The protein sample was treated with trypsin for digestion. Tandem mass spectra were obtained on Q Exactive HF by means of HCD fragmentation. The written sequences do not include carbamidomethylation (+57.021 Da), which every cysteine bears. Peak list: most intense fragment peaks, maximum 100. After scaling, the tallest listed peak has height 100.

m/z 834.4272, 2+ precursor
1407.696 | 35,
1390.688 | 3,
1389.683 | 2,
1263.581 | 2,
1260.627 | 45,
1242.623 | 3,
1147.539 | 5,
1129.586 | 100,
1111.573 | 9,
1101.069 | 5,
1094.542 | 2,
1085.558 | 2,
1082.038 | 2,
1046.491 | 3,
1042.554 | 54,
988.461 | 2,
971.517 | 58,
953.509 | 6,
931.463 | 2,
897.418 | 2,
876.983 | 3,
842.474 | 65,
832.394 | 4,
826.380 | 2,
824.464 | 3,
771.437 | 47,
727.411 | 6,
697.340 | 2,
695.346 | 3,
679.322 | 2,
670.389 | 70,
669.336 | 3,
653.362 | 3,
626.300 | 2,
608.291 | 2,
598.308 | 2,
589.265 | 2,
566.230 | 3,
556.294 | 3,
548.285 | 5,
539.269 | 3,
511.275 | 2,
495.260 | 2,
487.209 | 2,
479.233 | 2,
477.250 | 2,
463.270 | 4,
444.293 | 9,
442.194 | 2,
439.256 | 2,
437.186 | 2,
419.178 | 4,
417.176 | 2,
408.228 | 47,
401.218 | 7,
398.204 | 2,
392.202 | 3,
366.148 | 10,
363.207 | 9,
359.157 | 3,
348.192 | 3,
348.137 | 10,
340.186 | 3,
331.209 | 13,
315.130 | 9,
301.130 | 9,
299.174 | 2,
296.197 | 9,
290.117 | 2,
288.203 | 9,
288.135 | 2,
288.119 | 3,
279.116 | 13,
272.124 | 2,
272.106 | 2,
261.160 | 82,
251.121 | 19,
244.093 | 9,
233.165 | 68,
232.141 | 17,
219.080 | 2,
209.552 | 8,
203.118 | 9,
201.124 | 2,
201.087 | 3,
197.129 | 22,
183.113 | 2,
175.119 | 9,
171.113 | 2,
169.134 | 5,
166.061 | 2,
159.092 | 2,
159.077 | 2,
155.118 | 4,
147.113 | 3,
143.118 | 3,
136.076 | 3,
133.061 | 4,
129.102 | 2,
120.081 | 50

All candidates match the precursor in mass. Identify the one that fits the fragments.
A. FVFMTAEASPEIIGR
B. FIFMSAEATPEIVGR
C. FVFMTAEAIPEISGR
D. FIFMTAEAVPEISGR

FIFMSAEATPEIVGR (B). Matched b and y ions per candidate: 10 for A, 19 for B, 10 for C and 8 for D.

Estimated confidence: 0.99
Annotated peaks:
ion	m/z
y1	175.119
y2	232.141
y3	331.209
y4	444.293
y6	670.389
y7	771.437
y8	842.474
y9	971.517
y10	1042.554
y11	1129.586
y12	1260.627
y13	1407.696
b2	261.160
b3	408.228
b4	539.269
b5	626.300
b6	697.340
b7	826.380
b8	897.418
y6-NH3	653.362
y8-H2O	824.464
y9-H2O	953.509
y11-H2O	1111.573
y11-H2O²⁺	556.294
y12-H2O	1242.623
y13-H2O	1389.683
y13-H2O²⁺	695.346
b5-H2O	608.291
b6-H2O	679.322
a2	233.165
a4	511.275
a5	598.308
internal SA	159.077
internal AE	201.087
internal MS	219.080
internal FM-CO	251.121
internal MSA-H2O	272.106
internal AEA	272.124
internal FM	279.116
internal SAE	288.119
internal MSA	290.117
internal PEI	340.186
internal FMS-H2O	348.137
internal SAEA	359.157
internal FMS	366.148
internal IFM	392.202
internal FMSA	437.186
internal PEIV	439.256
internal IFMS	479.233
immonium F	120.081
y13-H2O iso1	1390.688